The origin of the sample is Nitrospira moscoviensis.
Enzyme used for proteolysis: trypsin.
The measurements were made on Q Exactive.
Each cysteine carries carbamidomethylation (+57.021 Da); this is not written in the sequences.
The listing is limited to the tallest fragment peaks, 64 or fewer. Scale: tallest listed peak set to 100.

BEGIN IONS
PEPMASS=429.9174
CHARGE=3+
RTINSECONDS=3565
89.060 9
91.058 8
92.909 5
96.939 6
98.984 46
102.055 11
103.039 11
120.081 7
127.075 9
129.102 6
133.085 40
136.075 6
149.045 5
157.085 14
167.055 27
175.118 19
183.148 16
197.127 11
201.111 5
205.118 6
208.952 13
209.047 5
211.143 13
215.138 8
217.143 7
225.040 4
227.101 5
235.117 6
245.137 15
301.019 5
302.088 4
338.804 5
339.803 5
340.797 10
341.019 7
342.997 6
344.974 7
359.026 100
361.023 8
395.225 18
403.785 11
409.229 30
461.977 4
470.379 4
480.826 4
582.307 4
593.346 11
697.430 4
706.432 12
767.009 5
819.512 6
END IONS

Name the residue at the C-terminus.
Residue: arginine (R).

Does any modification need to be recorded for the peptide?
No.

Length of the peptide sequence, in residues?
Peptide length = 11 residues.

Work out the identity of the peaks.
m/z 175.118: y1 +R
m/z 409.229: y3 +PH
m/z 205.118: y3++
m/z 593.346: y5 +AI
m/z 706.432: y6 +L
m/z 819.512: y7 +L
m/z 582.307: b5
m/z 102.055: a1
m/z 215.138: a2

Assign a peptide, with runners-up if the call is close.
ELEPLLAIPHR
Certainty: very high, 99%

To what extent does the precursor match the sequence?
Expected m/z 429.9188; deviation -3.3 ppm.

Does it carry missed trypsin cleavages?
There are none.

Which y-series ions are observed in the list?
y1, y3, y5, y6 and y7.

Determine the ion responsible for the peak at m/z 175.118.
The annotation at m/z 175.118 is y1, which stands for the last residue (R), charge 1+.